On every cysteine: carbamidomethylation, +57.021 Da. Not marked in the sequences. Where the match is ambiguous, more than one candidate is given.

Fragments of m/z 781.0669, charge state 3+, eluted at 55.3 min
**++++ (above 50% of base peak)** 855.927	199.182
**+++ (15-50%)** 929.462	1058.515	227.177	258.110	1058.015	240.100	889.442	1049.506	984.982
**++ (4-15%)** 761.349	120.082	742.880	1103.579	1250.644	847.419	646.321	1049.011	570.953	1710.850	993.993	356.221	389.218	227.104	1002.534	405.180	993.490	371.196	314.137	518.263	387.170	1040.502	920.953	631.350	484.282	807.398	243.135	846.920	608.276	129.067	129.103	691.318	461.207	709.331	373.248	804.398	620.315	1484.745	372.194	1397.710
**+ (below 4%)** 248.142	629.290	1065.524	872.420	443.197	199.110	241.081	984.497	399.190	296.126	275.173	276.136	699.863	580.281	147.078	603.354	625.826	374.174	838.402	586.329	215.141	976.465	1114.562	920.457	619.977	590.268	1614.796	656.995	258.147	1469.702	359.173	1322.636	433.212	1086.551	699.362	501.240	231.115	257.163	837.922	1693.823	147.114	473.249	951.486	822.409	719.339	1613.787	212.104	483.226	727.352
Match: LIEQFPESFFTIKDQENQK - secure, 99%
Modifications: none; Precursor error: +6.4 ppm; Cleavages seen: 18 of 18; Precursor neutral mass: 2340.179 Da; Stretches of unproven order: none
Assigned peaks: 147.114 (y1), 275.173 (y2), 389.218 (y3), 518.263 (y4), 646.321 (y5), 761.349 (y6), 889.442 (y7), 1002.534 (y8), 1103.579 (y9), 1250.644 (y10), 625.826 (y10++), 1397.710 (y11), 699.362 (y11++), 1484.745 (y12), 742.880 (y12++), 1613.787 (y13), 807.398 (y13++), 1710.850 (y14), 855.927 (y14++), 929.462 (y15++), 993.490 (y16++), 1058.015 (y17++), 1114.562 (y18++), 227.177 (b2), 356.221 (b3), 484.282 (b4), 631.350 (b5), 129.103 (y1-H2O), 257.163 (y2-H2O), 258.147 (y2-NH3), 372.194 (y3-NH3), 501.240 (y4-NH3), 629.290 (y5-NH3), 872.420 (y7-NH3), 1086.551 (y9-NH3), 1693.823 (y14-NH3), 846.920 (y14-H2O++), 847.419 (y14-NH3++), 920.457 (y15-H2O++), 920.953 (y15-NH3++), 984.497 (y16-H2O++), 984.982 (y16-NH3++), 1049.011 (y17-H2O++), 1049.506 (y17-NH3++), 1322.636 (b11-NH3), 199.182 (a2), 603.354 (a5), 199.110 (PE-CO internal), 215.141 (TI internal), 227.104 (PE internal), 240.100 (EQ-H2O internal), 243.135 (IE internal), 248.142 (QF-CO internal), 258.110 (EQ internal), 276.136 (QF internal), 296.126 (PES-H2O internal), 314.137 (PES internal), 371.196 (IEQ internal), 374.174 (FPE internal), 387.170 (EQF-H2O internal), 405.180 (EQF internal), 461.207 (FPES internal), 483.226 (SFFT internal), 608.276 (PESFF internal), 120.082 (Imm-F), 699.863 (y11++ iso1), 993.993 (y16++ iso1), 1058.515 (y17++ iso1)

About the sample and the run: Organism(s): Homo sapiens. The digest was prepared with trypsin. Fragmented by HCD.